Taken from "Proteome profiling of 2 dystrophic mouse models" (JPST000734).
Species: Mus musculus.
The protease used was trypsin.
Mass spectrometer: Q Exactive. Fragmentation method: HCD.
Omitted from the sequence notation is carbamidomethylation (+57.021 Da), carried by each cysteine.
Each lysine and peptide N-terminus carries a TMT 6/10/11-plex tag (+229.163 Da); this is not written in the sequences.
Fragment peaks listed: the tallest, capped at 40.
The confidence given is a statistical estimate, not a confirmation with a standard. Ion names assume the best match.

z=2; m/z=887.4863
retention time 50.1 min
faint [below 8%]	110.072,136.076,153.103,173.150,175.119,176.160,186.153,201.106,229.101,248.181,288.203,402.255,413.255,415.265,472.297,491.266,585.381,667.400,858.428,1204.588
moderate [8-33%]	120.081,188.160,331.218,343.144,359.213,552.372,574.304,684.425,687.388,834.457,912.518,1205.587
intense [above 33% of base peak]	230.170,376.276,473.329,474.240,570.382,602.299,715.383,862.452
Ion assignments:
376.276  y1
473.329  y2
570.382  y3
684.425  y4
912.518  y6
359.213  b1
474.240  b2
602.299  b3
715.383  b4
862.452  b5
1204.588  b8
552.372  y3-H2O
667.400  y4-NH3
331.218  a1
574.304  a3
687.388  a4
834.457  a5
201.106  internal PM-CO
229.101  internal PM
343.144  internal PMN
120.081  imm F
230.170  cleaved tag
1205.587  b8 13C
Matches: {"EDQIFPMNPPK": "firm, 99%"}
PTMs: only the fixed ones | Theoretical neutral mass: 1772.9537 Da | Cleavages seen: 9 of 10 | Source protein: Myosin-2 (Myh2, G3UW82) | Protein positions: 74-84 | Order not shown by the fragments: P6-M7